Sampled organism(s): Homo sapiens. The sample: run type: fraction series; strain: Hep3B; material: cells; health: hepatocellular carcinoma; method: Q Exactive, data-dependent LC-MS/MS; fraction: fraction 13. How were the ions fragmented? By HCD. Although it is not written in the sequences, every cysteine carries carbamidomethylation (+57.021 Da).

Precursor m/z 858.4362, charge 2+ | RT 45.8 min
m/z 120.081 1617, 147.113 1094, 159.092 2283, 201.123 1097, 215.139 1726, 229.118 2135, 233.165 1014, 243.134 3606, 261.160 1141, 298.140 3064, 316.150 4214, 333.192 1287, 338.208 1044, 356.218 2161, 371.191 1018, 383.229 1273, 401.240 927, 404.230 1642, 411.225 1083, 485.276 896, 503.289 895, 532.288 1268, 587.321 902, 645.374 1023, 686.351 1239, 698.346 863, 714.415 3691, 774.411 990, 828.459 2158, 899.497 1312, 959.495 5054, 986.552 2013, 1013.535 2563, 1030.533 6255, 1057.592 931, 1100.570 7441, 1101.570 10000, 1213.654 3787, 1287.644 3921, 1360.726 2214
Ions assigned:
* 147.113 = y1+ +K
* 333.192 = y2+ +W
* 404.230 = y3+ +A
* 532.288 = y4+ +Q
* 645.374 = y5+ +L
* 774.411 = y6+ +E
* 959.495 = y8+ +GQ
* 1030.533 = y9+ +A
* 1101.570 = y10+ +A
* 1287.644 = y11+ +W
* 229.118 = b2+ +LD
* 316.150 = b3+ +S
* 686.351 = b6+ +LWA
* 298.140 = b3-H2O+
* 411.225 = b4-H2O+
* 201.123 = a2+
* 371.191 = internal QEL
* 159.092 = immonium W
Sequence: LDSLWAAGQELQAWK
Match probability: 90%
Alternatives: none
Modifications: none
Calculated monoisotopic mass: 1714.8679 Da
Precursor mass error: -5.8 ppm
Backbone bonds with an ion: 12 of 14
Source protein: Triokinase/FMN cyclase (TKFC, Q3LXA3)
Likely also present: ELLFLSNANPSLLER (2+), giving b2+ 243.134, b3+ 356.218, b4+ 503.289, y6+ 714.415, y7+ 828.459, y8+ 899.497, y9+ 1013.535, y10+ 1100.570, y11+ 1213.654, y12+ 1360.726